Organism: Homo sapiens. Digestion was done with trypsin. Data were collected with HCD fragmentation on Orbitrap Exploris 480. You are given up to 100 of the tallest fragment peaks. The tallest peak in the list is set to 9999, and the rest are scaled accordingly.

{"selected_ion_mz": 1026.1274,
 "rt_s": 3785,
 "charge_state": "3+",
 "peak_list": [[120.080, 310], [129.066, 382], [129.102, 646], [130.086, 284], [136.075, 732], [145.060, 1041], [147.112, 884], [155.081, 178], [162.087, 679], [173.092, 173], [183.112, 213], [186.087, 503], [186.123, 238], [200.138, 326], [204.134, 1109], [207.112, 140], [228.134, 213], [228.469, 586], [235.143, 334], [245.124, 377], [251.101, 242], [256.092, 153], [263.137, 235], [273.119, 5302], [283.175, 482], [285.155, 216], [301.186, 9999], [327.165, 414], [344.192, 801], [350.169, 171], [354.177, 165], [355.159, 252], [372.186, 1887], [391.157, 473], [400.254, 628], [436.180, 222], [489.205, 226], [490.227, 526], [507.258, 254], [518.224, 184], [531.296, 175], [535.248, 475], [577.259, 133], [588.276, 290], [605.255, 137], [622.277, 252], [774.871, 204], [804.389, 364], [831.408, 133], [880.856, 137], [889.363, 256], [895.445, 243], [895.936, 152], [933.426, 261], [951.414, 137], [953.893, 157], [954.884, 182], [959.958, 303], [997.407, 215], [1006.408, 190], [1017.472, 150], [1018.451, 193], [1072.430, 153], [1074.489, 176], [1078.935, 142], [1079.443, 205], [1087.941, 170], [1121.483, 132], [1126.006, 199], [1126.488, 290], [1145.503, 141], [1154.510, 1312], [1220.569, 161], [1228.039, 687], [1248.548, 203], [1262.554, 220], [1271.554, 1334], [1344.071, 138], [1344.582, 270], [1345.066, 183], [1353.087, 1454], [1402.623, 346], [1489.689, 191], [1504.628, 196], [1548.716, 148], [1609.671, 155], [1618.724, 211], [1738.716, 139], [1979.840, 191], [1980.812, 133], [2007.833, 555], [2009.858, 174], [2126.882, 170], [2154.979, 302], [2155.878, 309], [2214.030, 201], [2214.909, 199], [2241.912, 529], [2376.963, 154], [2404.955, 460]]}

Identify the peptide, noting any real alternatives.
SGQVYSFGCNDEGALGRDTSVEGSEMVPGK
Certainty: confident

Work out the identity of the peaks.
147.112 is y1 | 204.134 is y2 | 301.186 is y3 | 400.254 is y4 | 531.296 is y5 | 804.389 is y8 | 933.426 is y9 | 1220.569 is y12 | 1548.716 is y15 | 774.871 is y15++ | 831.408 is y16++ | 895.445 is y18++ | 959.958 is y19++ | 1017.472 is y20++ | 1074.489 is y21++ | 1126.006 is y22++ | 1154.510 is y23++ | 1228.039 is y24++ | 1271.554 is y25++ | 1353.087 is y26++ | 1402.623 is y27++ | 145.060 is b2 | 273.119 is b3 | 372.186 is b4 | 535.248 is b5 | 622.277 is b6 | 129.102 is y1-H2O | 130.086 is y1-NH3 | 186.123 is y2-H2O | 283.175 is y3-H2O | 1145.503 is y23-H2O++ | 1262.554 is y25-H2O++ | 1344.071 is y26-H2O++ | 1344.582 is y26-NH3++ | 256.092 is b3-NH3 | 354.177 is b4-H2O | 355.159 is b4-NH3 | 518.224 is b5-NH3 | 605.255 is b6-NH3 | 2126.882 is b21-NH3 | 245.124 is a3 | 344.192 is a4 | 507.258 is a5 | 129.066 is GA internal | 155.081 is PG internal | 186.087 is GQ internal | 200.138 is QV-CO internal | 228.134 is QV internal | 235.143 is VY-CO internal | 251.101 is YS internal | 263.137 is VY internal | 285.155 is GQV internal | 350.169 is VYS internal | 120.080 is imm F | 136.075 is imm Y

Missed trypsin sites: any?
1 left uncut: after R17.

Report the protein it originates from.
Regulator of chromosome condensation (RCC1, P18754), residues 85 to 114.

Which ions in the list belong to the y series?
y1, y2, y3, y4, y5, y8, y9, y12, y15, y16, y18, y19, y20, y21, y22, y23, y24, y25, y26 and y27.